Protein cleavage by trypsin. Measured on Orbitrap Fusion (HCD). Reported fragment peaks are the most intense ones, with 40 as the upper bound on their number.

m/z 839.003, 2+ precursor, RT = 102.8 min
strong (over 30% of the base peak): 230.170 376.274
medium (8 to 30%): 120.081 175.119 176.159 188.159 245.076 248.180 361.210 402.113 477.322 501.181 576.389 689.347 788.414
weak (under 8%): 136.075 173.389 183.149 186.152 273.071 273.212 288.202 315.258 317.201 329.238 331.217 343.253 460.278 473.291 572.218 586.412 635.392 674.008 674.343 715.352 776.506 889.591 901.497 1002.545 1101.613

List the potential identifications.
[TMT6plex]-MVNDVITVVTK[TMT6plex] (near certain)

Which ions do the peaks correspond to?
cleaved tag 230.170 | b1 361.210 | y1 376.274 | b2 460.278 | y2 477.322 | y3 576.389 | b4 689.347 | y5 776.506 | b5 788.414 | y6 889.591 | b6 901.497 | b7 1002.545 | b8 1101.613

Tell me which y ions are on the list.
y1, y2, y3, y5 and y6.

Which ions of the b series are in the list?
b1, b2, b4, b5, b6, b7 and b8.

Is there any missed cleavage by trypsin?
There are none.

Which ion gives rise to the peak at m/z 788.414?
The peak at m/z 788.414 belongs to b5, i.e. the first 5 residues (MVNDV), charge 1+.